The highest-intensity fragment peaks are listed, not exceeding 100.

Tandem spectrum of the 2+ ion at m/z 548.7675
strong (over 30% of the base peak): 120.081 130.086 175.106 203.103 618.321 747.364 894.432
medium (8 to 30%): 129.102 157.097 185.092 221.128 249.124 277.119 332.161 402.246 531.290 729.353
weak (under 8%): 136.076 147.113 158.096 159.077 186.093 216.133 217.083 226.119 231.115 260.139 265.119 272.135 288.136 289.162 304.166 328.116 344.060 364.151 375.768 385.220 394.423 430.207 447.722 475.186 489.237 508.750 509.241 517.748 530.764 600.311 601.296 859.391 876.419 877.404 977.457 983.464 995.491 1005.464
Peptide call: TTFESELNR
How sure: 99%
Calculated monoisotopic mass: 1095.5197 Da
Precursor mass error: +0.7 ppm
Bond coverage: 6 of 8
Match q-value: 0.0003
Source protein: Tumor protein D52 (RvY_14005-1, A0A1D1VYC3)
Position in protein: 200-208
Order not fixed by the main ion series: N8-R9
Matched peaks: 120.08 F immonium; 175.11 a2; 185.09 b2-18; 203.10 b2; 217.08 int. ES; 221.13 int. TF-28; 231.12 int. TF-18; 249.12 int. TF; 272.14 y2-17; 277.12 int. FE; 289.16 y2; 332.16 b3-18; 364.15 int. FES; 385.22 y3-17; 402.25 y3; 447.72 y7^2; 489.24 y8-18^2; 531.29 y4; 600.31 y5-18; 601.30 y5-17; 618.32 y5; 729.35 y6-18; 747.36 y6; 876.42 y7-18; 877.40 y7-17; 894.43 y7

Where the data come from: The study covers Ramazzottius varieornatus and Hypsibius exemplaris. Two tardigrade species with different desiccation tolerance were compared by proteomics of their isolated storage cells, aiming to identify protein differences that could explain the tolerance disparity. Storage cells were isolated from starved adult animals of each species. Peptides were produced with trypsin as the protease. Data were collected with HCD fragmentation on Orbitrap Exploris 480.